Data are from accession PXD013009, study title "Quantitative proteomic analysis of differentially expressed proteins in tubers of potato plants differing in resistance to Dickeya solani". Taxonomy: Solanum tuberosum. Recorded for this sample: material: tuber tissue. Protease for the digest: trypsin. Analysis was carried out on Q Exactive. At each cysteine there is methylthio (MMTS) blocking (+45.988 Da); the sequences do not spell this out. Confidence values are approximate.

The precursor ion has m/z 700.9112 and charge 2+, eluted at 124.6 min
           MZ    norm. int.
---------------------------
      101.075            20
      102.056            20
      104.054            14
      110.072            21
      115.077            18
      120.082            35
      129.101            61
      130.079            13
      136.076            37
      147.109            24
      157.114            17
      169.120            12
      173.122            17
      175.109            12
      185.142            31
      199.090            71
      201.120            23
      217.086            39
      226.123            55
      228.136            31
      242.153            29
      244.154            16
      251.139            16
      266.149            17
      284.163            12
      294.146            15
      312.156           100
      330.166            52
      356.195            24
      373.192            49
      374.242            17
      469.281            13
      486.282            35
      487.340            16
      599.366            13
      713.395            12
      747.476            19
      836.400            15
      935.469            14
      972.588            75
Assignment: ESLVPQFILNLK
Confidence in the match: good
Alternatives: none in contention
Mods: none
Theoretical neutral mass: 1399.8075 Da
Precursor mass error: +0.2 ppm
Explained intensity: 35%
Bonds covered: 4 of 11
Observed mass: 1399.808 Da
Residues whose order the peaks leave open: E1-L3, P5-Q6, F7-L9, N10-K12
Annotation: a1 = 102.056 | imm. F = 120.082 | y1-H2O = 129.101 | b3-H2O = 312.156 | b3 = 330.166 | y3 = 374.242 | internal-PQFILN = 713.395 | y6 = 747.476 | y8 = 972.588